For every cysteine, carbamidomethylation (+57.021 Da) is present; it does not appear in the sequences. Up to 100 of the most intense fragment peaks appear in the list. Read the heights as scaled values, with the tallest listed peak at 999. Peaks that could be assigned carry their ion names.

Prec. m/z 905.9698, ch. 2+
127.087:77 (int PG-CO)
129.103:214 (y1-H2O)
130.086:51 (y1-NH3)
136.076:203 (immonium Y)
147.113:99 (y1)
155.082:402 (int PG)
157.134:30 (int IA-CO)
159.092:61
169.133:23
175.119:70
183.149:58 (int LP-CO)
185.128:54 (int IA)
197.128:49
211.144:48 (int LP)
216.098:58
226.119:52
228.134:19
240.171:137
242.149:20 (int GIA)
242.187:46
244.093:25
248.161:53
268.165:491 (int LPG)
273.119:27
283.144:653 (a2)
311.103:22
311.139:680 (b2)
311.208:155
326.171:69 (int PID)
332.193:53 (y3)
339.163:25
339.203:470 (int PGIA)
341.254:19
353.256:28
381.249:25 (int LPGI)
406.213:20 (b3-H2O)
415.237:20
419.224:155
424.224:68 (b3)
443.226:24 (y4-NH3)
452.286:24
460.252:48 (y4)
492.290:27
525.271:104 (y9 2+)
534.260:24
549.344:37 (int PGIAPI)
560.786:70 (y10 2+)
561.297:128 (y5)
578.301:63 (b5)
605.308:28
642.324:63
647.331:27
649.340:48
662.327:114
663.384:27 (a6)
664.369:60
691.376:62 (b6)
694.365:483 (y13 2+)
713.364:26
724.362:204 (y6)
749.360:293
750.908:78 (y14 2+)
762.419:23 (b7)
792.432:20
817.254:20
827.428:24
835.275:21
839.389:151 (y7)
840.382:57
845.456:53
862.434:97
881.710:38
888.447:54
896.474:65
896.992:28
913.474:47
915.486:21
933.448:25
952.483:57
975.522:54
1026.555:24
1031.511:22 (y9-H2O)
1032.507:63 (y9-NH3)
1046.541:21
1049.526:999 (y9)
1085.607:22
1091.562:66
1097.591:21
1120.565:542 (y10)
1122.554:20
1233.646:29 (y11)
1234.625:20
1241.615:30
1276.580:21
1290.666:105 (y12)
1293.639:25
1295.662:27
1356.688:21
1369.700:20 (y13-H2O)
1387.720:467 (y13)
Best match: FYLPGIAPIDYTQGQK
P(correct): 99%
Alternative assignments: n/a
Mods: none; Theoretical neutral mass: 1809.9301 Da; Precursor mass error: -2.8 ppm; Bonds covered: 12 of 15; Protein's organism: Nematostella vectensis

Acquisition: Sample source (organism): Nematostella vectensis. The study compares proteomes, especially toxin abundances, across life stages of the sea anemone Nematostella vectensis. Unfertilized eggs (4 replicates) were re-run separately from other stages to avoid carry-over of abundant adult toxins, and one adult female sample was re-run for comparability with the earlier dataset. enzyme=trypsin. These are HCD spectra acquired on Q Exactive.